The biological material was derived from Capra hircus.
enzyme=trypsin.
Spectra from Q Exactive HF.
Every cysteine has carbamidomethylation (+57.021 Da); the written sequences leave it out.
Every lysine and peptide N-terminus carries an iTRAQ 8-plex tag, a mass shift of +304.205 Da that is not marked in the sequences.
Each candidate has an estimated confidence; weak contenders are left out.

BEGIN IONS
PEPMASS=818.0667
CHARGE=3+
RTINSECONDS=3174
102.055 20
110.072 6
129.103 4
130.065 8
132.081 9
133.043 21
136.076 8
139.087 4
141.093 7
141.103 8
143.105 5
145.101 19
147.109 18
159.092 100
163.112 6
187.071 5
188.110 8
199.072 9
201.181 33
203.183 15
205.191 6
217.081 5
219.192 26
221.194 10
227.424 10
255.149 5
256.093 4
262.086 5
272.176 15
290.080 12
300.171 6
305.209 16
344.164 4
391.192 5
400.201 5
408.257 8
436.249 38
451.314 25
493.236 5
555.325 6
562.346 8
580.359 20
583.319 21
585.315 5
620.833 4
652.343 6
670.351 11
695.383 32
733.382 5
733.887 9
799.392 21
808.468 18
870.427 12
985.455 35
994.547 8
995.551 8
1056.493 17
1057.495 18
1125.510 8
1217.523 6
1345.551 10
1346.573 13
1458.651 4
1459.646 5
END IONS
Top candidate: MFSEADACELWIDEK 99%
PTMs: only the fixed ones
Formula: C94[13C]14H166N24[15N]2O34S2
Cleavages seen: 13 of 14
Species: Capra hircus
Neutral mass: 2451.178 Da
Order not fixed by the main ion series: C8-E9
Matched peaks:
* 451.314 = y1 +K
* 580.359 = y2 +E
* 695.383 = y3 +D
* 808.468 = y4 +I
* 994.547 = y5 +W
* 436.249 = b1 +M
* 583.319 = b2 +F
* 670.351 = b3 +S
* 799.392 = b4 +E
* 870.427 = b5 +A
* 985.455 = b6 +D
* 1056.493 = b7 +A
* 1345.551 = b9 +CE
* 1458.651 = b10 +L
* 562.346 = y2-H2O
* 652.343 = b3-H2O
* 408.257 = a1
* 555.325 = a2
* 187.071 = int. AD
* 199.072 = int. SE-H2O
* 217.081 = int. SE
* 262.086 = int. CE-CO
* 272.176 = int. LW-CO
* 290.080 = int. CE
* 300.171 = int. LW
* 102.055 = immonium E
* 133.043 = immonium C(cam)
* 159.092 = immonium W
* 305.209 = tag ion
* 995.551 = y5 isotope
* 1057.495 = b7 isotope
* 1459.646 = b10 isotope